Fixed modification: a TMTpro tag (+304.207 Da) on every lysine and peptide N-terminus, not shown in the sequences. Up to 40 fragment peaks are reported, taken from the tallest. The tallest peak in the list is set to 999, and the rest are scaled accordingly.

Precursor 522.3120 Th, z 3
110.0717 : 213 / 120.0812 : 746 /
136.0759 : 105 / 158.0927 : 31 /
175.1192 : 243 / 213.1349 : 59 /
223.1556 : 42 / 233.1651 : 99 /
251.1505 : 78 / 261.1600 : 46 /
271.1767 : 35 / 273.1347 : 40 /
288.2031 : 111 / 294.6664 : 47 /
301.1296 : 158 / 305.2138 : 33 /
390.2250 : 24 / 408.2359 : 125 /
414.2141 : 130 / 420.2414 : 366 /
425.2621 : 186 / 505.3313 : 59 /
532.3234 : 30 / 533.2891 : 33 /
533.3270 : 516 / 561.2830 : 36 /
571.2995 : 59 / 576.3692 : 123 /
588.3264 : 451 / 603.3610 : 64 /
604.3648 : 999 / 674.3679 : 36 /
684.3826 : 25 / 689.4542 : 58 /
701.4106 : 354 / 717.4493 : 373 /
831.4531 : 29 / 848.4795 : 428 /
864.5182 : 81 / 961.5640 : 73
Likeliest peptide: DLAIFLYHLR
Conf.: 0.99
Chemical formula: C69[13C]7H118N16[15N]2O17
Theoretical neutral mass: 1563.9098 Da
Intensity explained: 97%
Backbone bonds with an ion: 9 of 9
Protein: Solute carrier family 12 member 4 (Slc12a4, Q9JIS8)
Location: 894-903
Observed mass: 1563.914 Da
Order not fixed by the main ion series: none
Ions assigned:
604.3648,b3
120.0812,Imm-F
533.3270,b2
588.3264,y4
848.4795,y6
717.4493,b4
420.2414,b1
701.4106,y5
175.1192,y1
110.0717,Imm-H
425.2621,y3
301.1296,internal YH
414.2141,internal LYH
408.2359,y3-NH3
576.3692,a3
288.2031,y2
136.0759,Imm-Y
233.1651,internal IF-CO
864.5182,b5
251.1505,internal HL
961.5640,y7
571.2995,y4-NH3
505.3313,a2
213.1349,y3++
689.4542,a4
294.6664,y4++
261.1600,internal IF
223.1556,internal HL-CO
273.1347,internal YH-CO
561.2830,internal FLYH
271.1767,y2-NH3
305.2138,whole tag
158.0927,y1-NH3
831.4531,y6-NH3
684.3826,y5-NH3

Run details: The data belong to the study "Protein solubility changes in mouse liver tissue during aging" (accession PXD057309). This one is from Mus musculus. The sample: run type: fraction series; material: liver; fraction: 15. Digestion enzyme: trypsin. These are HCD spectra acquired on Orbitrap Exploris 480.